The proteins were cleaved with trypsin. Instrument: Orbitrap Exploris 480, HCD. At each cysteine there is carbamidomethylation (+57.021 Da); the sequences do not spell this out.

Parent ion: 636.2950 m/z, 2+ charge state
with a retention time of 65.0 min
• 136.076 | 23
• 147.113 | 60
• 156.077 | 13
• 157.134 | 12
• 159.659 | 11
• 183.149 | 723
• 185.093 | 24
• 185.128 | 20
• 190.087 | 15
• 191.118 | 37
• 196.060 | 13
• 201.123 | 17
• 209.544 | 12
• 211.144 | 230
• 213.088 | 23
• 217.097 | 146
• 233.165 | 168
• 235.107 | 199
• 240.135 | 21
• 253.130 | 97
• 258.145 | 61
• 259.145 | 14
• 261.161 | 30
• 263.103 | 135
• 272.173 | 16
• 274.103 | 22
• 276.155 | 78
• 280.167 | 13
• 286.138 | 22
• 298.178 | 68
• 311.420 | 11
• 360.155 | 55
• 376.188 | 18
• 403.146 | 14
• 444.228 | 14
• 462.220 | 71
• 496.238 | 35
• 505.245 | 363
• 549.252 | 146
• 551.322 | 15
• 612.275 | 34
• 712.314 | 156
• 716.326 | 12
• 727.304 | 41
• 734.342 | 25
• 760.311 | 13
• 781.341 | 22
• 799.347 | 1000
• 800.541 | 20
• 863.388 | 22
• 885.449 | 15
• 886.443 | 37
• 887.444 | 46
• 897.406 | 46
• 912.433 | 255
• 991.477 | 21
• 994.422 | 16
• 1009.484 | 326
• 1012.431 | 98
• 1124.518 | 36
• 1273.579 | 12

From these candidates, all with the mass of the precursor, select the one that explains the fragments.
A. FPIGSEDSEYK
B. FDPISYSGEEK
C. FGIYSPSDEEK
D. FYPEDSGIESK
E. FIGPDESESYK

Result: B, FDPISYSGEEK. b and y ion matches: 2 for A, 12 for B, 3 for C, 2 for D and 3 for E.

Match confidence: 0.99
Labelled peaks:
* 147.11 = y1
* 276.16 = y2
* 462.22 = y4
* 549.25 = y5
* 712.31 = y6
* 799.35 = y7
* 912.43 = y8
* 1009.48 = y9
* 505.25 = y9(2+)
* 1124.52 = y10
* 263.10 = b2
* 360.16 = b3
* 258.15 = y2-H2O
* 781.34 = y7-H2O
* 991.48 = y9-H2O
* 496.24 = y9-H2O(2+)
* 235.11 = a2
* 183.15 = int(PI-CO)
* 185.09 = int(DP-CO)
* 201.12 = int(IS)
* 211.14 = int(PI)
* 213.09 = int(DP)
* 274.10 = int(SGE)
* 280.17 = int(PIS-H2O)
* 298.18 = int(PIS)
* 403.15 = int(SGEE)
* 136.08 = imm Y